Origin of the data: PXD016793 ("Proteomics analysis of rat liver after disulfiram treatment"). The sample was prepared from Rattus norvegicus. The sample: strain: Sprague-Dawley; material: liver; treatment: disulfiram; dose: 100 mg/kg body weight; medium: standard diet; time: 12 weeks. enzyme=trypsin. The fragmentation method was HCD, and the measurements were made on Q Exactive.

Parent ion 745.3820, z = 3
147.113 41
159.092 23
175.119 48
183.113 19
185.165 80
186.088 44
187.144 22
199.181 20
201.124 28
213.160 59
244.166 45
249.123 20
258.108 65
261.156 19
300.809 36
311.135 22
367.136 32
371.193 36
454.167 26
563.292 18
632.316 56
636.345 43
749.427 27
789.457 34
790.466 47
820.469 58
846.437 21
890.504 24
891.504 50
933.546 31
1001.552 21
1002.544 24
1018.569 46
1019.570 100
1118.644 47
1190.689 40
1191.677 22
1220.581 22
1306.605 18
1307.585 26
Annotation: y1 +R at 175.119 | y6 at 636.345 | y7 +L at 749.427 | y8 +A at 820.469 | y9 +L at 933.546 | y12 +GSL at 1190.689 | b3 +DNH at 367.136 | b4 +S at 454.167
Call: DNHSPEVQHGSLLALGFTVGR
Estimated probability: 90%
Modified residues: none | Molecular formula: C97H152N30O31 | Calculated monoisotopic mass: 2233.1240 Da | Error: +0.1 ppm | Bonds covered: 8 of 20 | Organism: Rattus norvegicus | Measured neutral mass: 2233.124 Da | Order not fixed by the main ion series: D1-H3, P5-H9, G10-L12, G16-G20
Looks chimeric with: GAELVQTPLQLYR, 2+, precursor 744.42. Ions: b3 at 258.108 | b4 at 371.193 | y6 at 789.457 | y7 at 890.504 | y8 at 1018.569